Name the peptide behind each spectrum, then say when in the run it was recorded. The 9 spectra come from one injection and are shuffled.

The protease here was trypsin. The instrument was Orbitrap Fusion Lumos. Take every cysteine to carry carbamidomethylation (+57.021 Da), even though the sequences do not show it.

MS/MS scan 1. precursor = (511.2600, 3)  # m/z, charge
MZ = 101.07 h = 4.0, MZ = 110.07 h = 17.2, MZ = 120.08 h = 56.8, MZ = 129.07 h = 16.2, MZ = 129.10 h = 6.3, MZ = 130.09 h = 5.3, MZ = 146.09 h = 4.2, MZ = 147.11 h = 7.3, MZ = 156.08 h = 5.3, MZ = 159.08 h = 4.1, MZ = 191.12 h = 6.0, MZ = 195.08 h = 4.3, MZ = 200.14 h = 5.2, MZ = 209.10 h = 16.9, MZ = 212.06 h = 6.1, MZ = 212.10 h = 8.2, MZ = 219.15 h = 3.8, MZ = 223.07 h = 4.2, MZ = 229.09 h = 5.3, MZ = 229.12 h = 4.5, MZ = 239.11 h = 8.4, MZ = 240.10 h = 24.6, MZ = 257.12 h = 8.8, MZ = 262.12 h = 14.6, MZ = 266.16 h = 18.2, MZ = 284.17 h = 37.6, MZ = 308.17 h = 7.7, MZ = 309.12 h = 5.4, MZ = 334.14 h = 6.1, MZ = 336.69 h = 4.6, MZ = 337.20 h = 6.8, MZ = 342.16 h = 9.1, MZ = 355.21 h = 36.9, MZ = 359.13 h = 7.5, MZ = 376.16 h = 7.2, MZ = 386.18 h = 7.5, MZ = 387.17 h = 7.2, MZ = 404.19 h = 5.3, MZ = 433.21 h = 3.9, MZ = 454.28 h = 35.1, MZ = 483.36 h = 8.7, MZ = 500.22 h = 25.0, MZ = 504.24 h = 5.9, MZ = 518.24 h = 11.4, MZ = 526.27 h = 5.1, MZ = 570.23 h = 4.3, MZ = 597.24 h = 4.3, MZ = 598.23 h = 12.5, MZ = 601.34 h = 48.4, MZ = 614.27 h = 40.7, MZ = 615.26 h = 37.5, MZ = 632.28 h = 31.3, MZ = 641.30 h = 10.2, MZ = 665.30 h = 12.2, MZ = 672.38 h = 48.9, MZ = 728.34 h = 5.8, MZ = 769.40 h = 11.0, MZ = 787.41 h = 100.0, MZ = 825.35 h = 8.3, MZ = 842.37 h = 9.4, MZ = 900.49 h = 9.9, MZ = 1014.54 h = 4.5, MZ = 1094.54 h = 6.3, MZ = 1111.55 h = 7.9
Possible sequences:
1. QQFNNLDAFVAHK | almost certain
Peak assignments: a1 = 101.07; immonium H = 110.07; immonium F = 120.08; y1-H2O = 129.10; y1-NH3 = 130.09; y1 = 147.11; internal-AH = 209.10; internal-NN = 229.09; internal-LD = 229.12; b2-H2O = 239.11; b2-NH3 = 240.10; b2 = 257.12; internal-FN = 262.12; y2-H2O = 266.16; y2 = 284.17; internal-VAH = 308.17; internal-DAF = 334.14; y6^2+ = 336.69; y3-H2O = 337.20; y3 = 355.21; internal-FNN = 376.16; b3-H2O = 386.18; b3-NH3 = 387.17; b3 = 404.19; internal-DAFV = 433.21; y4 = 454.28; b4-H2O = 500.22; b4 = 518.24; y5 = 601.34; b5-H2O = 614.27; b5-NH3 = 615.26; b5 = 632.28; y6 = 672.38; b6-NH3 = 728.34; y7-H2O = 769.40; y7 = 787.41; b7-H2O = 842.37; y8 = 900.49; y9 = 1014.54; y10-NH3 = 1111.55
Retention time: 9.7 min

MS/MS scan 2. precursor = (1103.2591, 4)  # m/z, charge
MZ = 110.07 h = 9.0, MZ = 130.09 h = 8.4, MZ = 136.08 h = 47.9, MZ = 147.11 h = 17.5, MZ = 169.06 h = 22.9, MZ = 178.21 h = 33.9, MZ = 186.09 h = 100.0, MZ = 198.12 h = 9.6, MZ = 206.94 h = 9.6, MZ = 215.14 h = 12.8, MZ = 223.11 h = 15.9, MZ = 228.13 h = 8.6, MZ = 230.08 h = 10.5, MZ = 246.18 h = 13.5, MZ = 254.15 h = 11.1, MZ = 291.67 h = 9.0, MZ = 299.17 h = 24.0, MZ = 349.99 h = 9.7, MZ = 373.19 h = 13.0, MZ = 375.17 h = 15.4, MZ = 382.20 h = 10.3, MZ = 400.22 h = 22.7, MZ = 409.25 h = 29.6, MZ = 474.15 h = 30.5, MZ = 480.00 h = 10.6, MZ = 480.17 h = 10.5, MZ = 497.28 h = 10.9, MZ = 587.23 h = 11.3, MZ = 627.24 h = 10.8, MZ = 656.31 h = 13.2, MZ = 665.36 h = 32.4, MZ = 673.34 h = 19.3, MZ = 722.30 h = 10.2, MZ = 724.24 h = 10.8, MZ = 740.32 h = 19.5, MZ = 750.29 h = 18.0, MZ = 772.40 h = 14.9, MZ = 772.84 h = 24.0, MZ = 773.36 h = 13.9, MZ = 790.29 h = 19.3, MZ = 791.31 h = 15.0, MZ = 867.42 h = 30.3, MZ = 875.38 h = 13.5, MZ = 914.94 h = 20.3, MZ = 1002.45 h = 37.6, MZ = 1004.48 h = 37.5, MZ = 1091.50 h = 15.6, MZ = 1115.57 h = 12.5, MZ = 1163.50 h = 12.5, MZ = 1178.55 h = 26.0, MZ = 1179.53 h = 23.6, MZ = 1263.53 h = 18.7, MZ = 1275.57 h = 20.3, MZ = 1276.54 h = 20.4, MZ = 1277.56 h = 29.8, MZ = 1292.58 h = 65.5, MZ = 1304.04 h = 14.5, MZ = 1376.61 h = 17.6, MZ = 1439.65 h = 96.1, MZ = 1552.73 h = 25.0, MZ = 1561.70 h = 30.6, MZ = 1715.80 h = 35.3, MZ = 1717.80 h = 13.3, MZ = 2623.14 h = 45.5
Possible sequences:
1. ANITCLVYSHDGTELLASYNDEDIYLFNSSHSDGAQYVK | almost certain
Peak assignments: immonium H = 110.07; y1-NH3 = 130.09; immonium Y = 136.08; y1 = 147.11; b2-NH3 = 169.06; b2 = 186.09; internal-IT = 215.14; internal-NI = 228.13; internal-ND = 230.08; y2 = 246.18; b3 = 299.17; internal-CLV = 373.19; internal-ITC = 375.17; b4-H2O = 382.20; b4 = 400.22; y3 = 409.25; internal-NDED = 474.15; internal-SYND = 480.17; b6-NH3 = 656.31; y6 = 665.36; b6 = 673.34; b7 = 772.40; b14-NH3^2+ = 772.84; y8 = 867.42; y16^2+ = 914.94; y9 = 1004.48; y10 = 1091.50; y11 = 1178.55; y12-NH3 = 1275.57; y22^2+ = 1276.54; y12 = 1292.58; y13 = 1439.65; y14 = 1552.73; b14 = 1561.70; y15 = 1715.80; y23 = 2623.14
Retention time: 14.7 min

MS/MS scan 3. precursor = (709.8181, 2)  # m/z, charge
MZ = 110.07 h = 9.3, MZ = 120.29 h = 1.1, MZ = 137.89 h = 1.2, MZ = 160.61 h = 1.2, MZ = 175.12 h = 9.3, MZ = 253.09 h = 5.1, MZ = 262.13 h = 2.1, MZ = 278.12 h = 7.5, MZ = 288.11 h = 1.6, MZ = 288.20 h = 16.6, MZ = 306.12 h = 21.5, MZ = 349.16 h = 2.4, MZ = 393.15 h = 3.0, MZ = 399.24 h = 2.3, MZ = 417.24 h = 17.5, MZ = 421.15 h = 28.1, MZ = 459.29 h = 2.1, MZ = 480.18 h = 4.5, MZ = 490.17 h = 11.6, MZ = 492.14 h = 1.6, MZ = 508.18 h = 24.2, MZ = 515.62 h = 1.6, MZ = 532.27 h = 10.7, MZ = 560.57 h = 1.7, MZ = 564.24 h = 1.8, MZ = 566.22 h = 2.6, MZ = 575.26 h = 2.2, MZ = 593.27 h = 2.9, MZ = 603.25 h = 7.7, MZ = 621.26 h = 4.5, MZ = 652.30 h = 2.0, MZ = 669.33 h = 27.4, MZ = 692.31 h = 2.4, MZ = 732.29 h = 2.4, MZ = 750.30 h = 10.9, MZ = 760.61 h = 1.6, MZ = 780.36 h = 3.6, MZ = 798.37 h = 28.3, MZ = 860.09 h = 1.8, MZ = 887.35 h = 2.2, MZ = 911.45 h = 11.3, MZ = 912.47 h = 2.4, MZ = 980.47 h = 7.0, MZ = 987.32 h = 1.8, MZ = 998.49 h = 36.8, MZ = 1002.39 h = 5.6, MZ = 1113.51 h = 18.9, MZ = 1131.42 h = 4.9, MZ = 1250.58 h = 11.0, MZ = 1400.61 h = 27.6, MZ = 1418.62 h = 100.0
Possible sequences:
1. [Gln->pyro-Glu]-QGHDSLEHDELR | almost certain
Peak assignments: immonium H = 110.07; y1 = 175.12; internal-HD = 253.09; a3 = 278.12; b3-H2O = 288.11; y2 = 288.20; b3 = 306.12; a4 = 393.15; y3-H2O = 399.24; y3 = 417.24; b4 = 421.15; a5 = 480.18; b5-H2O = 490.17; b5 = 508.18; y4 = 532.27; b10^2+ = 566.22; a6 = 593.27; b6-H2O = 603.25; b6 = 621.26; y5-NH3 = 652.30; y5 = 669.33; b7-H2O = 732.29; b7 = 750.30; y6-H2O = 780.36; y6 = 798.37; b8 = 887.35; y7 = 911.45; y8-H2O = 980.47; y8 = 998.49; b9 = 1002.39; y9 = 1113.51; b10 = 1131.42; y10 = 1250.58; precursor = 1418.62
Retention time: 5.6 min

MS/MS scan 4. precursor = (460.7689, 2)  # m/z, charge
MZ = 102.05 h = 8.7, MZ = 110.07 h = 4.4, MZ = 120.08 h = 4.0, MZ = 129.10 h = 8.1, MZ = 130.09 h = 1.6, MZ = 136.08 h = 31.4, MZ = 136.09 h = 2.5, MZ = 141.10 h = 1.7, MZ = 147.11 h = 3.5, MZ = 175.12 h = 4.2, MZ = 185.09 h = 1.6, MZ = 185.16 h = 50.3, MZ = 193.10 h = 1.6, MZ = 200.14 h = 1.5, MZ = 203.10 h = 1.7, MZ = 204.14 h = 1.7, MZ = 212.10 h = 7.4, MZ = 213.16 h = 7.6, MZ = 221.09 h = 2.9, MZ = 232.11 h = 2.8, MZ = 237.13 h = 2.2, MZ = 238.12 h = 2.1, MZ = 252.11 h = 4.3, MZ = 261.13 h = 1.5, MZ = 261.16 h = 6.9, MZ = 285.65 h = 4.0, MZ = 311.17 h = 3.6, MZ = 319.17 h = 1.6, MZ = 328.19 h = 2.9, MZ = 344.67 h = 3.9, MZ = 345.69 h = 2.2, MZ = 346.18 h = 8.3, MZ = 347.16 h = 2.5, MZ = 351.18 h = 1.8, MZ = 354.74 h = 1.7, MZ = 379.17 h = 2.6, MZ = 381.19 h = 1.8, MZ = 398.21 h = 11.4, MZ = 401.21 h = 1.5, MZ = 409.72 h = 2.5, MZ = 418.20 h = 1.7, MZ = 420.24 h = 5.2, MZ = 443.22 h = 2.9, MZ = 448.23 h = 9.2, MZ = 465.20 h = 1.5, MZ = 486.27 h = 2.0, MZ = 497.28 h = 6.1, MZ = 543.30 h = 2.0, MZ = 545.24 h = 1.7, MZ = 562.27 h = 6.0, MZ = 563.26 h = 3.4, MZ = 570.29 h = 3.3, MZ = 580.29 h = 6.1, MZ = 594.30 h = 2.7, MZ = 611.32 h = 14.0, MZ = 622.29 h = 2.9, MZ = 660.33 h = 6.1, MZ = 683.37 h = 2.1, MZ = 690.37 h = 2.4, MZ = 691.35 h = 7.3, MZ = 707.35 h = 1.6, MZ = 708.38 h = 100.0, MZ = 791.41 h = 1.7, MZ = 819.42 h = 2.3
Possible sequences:
1. VIPNVHNK | almost certain
Peak assignments: immonium H = 110.07; y1-H2O = 129.10; y1-NH3 = 130.09; y1 = 147.11; a2 = 185.16; internal-PN = 212.10; b2 = 213.16; internal-VH = 237.13; internal-HN = 252.11; y2 = 261.16; internal-PNV = 311.17; y6-NH3^2+ = 346.18; internal-NVH = 351.18; y3-NH3 = 381.19; y3 = 398.21; internal-PNVH = 448.23; y4 = 497.28; internal-PNVHN = 562.27; y5-NH3 = 594.30; y5 = 611.32; y6-NH3 = 691.35; y6 = 708.38
Retention time: 3.3 min

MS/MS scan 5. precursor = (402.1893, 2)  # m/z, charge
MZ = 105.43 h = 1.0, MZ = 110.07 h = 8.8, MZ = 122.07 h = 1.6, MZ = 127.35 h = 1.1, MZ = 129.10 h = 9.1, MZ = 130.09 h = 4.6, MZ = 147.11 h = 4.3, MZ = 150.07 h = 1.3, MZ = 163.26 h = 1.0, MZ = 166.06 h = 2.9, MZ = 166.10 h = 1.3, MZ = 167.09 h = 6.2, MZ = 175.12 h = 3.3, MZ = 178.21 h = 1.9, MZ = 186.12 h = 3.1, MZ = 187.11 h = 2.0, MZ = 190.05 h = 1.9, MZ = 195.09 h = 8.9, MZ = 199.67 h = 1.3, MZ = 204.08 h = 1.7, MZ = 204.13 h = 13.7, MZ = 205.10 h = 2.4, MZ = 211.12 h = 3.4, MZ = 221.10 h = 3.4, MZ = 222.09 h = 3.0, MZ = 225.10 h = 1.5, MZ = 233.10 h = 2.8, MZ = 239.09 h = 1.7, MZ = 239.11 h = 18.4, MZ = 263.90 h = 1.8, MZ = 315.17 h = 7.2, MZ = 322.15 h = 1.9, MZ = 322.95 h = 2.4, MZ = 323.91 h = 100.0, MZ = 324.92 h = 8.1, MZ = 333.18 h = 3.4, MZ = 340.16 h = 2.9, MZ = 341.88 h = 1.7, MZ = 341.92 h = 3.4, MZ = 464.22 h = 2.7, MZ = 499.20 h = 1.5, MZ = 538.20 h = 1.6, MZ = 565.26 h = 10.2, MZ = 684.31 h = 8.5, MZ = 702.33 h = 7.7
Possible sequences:
1. THTMEGK | almost certain
Peak assignments: immonium H = 110.07; y1-H2O = 129.10; y1-NH3 = 130.09; y1 = 147.11; y2-H2O = 186.12; y2-NH3 = 187.11; y2 = 204.13; a2 = 211.12; b2-H2O = 221.10; b2 = 239.11; y3-H2O = 315.17; b3-H2O = 322.15; y3 = 333.18; b3 = 340.16; y4 = 464.22; internal-HTME = 499.20; y5 = 565.26; y6-H2O = 684.31; y6 = 702.33
Retention time: 2.2 min

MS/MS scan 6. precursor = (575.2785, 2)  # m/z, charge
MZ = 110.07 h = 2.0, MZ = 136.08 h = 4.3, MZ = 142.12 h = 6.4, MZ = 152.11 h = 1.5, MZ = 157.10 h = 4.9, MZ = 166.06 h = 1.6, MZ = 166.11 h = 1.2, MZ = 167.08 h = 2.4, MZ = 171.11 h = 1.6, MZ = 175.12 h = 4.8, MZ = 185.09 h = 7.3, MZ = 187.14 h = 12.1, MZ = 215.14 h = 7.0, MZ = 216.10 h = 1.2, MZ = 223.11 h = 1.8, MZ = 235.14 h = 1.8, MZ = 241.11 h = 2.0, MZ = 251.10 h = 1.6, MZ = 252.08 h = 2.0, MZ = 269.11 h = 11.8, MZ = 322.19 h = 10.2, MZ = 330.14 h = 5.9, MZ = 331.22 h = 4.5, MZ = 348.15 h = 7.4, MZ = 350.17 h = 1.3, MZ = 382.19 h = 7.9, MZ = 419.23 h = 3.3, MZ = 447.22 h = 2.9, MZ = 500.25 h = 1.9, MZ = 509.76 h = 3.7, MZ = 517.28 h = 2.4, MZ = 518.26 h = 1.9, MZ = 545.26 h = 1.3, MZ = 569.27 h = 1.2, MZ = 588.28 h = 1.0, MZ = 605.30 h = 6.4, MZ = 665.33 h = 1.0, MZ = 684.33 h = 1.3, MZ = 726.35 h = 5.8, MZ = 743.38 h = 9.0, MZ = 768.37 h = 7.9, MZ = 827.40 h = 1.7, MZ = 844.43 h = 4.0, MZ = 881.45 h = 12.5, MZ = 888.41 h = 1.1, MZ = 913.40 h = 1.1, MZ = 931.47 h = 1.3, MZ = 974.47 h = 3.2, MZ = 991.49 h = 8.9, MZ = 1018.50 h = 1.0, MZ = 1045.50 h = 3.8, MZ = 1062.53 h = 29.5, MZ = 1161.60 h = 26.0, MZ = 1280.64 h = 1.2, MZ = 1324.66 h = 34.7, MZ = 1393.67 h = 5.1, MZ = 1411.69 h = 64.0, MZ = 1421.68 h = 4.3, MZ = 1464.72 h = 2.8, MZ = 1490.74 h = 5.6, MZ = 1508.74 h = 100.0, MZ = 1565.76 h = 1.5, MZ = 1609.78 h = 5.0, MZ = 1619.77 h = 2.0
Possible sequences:
1. MHLYPADFR | almost certain
Peak assignments: immonium H = 110.07; immonium Y = 136.08; y1 = 175.12; a2 = 241.11; b2 = 269.11; y2 = 322.19; b3 = 382.19; y8^2+ = 509.76; b4 = 545.26; y5-NH3 = 588.28; y5 = 605.30; y6 = 768.37; y7 = 881.45; y8 = 1018.50
Retention time: 9.2 min

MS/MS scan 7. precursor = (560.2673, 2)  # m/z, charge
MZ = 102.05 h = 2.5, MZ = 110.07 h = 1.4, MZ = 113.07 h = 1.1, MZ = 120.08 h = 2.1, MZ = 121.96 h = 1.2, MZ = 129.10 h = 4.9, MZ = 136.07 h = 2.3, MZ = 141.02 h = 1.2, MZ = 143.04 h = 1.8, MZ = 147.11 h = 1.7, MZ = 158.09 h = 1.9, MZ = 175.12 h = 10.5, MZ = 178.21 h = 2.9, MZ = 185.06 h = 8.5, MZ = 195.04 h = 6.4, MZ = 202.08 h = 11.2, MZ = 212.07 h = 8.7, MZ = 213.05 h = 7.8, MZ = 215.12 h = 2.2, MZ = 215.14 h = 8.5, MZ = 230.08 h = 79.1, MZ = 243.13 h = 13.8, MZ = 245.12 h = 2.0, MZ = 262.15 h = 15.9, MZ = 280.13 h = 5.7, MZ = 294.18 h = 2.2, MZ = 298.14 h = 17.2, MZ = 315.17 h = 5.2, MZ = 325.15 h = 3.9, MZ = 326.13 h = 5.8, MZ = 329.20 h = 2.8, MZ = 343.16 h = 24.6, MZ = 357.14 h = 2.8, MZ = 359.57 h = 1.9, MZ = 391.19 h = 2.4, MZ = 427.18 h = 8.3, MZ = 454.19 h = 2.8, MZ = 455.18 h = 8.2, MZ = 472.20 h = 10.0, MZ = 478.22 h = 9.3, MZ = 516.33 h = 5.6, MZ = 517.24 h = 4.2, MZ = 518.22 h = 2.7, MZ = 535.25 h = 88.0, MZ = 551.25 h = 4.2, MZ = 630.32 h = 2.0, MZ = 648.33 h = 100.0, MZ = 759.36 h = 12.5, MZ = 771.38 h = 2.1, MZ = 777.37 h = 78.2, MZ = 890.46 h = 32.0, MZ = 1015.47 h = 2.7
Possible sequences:
1. DNLELGSESR | almost certain
Peak assignments: immonium E = 102.05; y1-NH3 = 158.09; y1 = 175.12; a2 = 202.08; b2-H2O = 212.07; b2-NH3 = 213.05; internal-LE-CO = 215.14; b2 = 230.08; internal-LE = 243.13; y2-NH3 = 245.12; y2 = 262.15; a3 = 315.17; b3-H2O = 325.15; b3-NH3 = 326.13; b3 = 343.16; y3 = 391.19; b4-H2O = 454.19; b4-NH3 = 455.18; b4 = 472.20; y4 = 478.22; y5-H2O = 517.24; y5-NH3 = 518.22; y5 = 535.25; y6-H2O = 630.32; y6 = 648.33; y7-H2O = 759.36; y7 = 777.37; y8 = 890.46
Retention time: 6.9 min

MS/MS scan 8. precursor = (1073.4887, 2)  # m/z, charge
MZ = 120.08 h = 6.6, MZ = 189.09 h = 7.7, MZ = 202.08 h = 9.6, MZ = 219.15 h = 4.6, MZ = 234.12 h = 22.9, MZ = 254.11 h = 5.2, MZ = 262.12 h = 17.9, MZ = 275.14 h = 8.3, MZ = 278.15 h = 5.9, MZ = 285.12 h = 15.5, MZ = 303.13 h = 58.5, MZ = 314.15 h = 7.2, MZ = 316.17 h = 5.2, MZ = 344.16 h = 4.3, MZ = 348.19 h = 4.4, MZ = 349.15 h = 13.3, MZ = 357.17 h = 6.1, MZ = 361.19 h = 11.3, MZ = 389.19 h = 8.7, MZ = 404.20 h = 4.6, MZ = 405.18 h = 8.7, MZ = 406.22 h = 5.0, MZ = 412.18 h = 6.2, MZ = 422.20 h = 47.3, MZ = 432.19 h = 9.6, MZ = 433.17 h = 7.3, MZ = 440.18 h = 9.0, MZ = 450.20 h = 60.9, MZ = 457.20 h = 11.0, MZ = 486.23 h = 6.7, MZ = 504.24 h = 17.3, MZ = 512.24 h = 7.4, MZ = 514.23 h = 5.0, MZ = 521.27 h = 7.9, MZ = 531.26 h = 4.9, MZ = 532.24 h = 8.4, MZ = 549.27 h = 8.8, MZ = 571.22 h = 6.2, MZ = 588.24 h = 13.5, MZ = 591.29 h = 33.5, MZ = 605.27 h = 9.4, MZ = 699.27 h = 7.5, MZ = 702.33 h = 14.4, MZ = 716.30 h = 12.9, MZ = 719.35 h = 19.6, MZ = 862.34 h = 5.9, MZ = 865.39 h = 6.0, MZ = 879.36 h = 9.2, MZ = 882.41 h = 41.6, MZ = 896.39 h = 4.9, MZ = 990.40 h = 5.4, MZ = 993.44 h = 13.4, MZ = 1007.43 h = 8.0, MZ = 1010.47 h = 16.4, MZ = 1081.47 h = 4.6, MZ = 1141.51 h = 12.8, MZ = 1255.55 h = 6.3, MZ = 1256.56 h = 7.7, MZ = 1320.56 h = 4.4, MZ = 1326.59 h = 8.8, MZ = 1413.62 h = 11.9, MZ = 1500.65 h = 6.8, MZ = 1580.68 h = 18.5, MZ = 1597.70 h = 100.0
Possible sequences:
1. TSNFVPSSANMQYQGQQMK | almost certain
Peak assignments: immonium F = 120.08; b2 = 189.09; internal-SN = 202.08; internal-NF-CO = 234.12; internal-NF = 262.12; a3 = 275.14; y2 = 278.15; b3-H2O = 285.12; b3 = 303.13; internal-QGQ = 314.15; internal-SNF = 349.15; internal-NFV = 361.19; y3-NH3 = 389.19; a4 = 422.20; b4-H2O = 432.19; b4-NH3 = 433.17; b4 = 450.20; internal-PSSAN = 457.20; a5 = 521.27; b5-H2O = 531.26; b5-NH3 = 532.24; b5 = 549.27; internal-PSSANM = 588.24; y5 = 591.29; y6-NH3 = 702.33; y6 = 719.35; y7-NH3 = 865.39; y7 = 882.41; y8-NH3 = 993.44; y8 = 1010.47; y9 = 1141.51; y10 = 1255.55; y11 = 1326.59; y12 = 1413.62; y13 = 1500.65; y14-NH3 = 1580.68; y14 = 1597.70
Retention time: 9.3 min

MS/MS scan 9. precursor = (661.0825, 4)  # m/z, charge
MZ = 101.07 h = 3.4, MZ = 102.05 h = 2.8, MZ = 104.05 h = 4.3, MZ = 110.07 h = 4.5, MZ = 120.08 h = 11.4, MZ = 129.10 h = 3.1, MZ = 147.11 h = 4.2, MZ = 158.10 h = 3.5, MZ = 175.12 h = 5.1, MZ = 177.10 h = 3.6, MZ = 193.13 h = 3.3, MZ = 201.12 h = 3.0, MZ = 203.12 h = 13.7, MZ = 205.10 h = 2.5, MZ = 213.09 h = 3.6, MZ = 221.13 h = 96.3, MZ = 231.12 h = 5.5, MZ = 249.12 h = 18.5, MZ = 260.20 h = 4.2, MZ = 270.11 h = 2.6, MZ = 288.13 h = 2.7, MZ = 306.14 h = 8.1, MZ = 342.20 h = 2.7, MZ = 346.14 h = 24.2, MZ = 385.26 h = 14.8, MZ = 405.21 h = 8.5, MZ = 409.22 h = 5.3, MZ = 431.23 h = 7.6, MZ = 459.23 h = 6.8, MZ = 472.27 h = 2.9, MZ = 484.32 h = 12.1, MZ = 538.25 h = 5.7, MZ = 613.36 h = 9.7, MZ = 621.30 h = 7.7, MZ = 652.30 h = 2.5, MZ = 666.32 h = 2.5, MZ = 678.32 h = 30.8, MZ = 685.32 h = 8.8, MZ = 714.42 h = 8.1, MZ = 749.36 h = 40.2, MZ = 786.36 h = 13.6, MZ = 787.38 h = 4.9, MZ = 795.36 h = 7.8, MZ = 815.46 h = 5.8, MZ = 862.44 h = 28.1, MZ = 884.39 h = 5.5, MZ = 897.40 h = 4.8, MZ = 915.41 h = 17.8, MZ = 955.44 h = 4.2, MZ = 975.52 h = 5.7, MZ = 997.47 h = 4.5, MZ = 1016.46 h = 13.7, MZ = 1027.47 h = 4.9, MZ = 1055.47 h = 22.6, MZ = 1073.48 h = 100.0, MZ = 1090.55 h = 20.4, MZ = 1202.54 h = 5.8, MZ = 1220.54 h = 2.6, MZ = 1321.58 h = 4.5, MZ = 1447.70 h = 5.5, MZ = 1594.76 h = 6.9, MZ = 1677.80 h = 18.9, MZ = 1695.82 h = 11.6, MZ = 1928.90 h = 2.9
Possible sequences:
1. GRPPEEEPFITHGFTMTTEVPLR | almost certain
Peak assignments: immonium E = 102.05; immonium M = 104.05; immonium H = 110.07; immonium F = 120.08; y1 = 175.12; y3^2+ = 193.13; y3 = 385.26; y4 = 484.32; y5 = 613.36; b6 = 666.32; y6 = 714.42; b7 = 795.36; y7 = 815.46; b17-H2O^2+ = 955.44; b13 = 1447.70; b14 = 1594.76; b15-H2O = 1677.80; b15 = 1695.82
Retention time: 12.4 min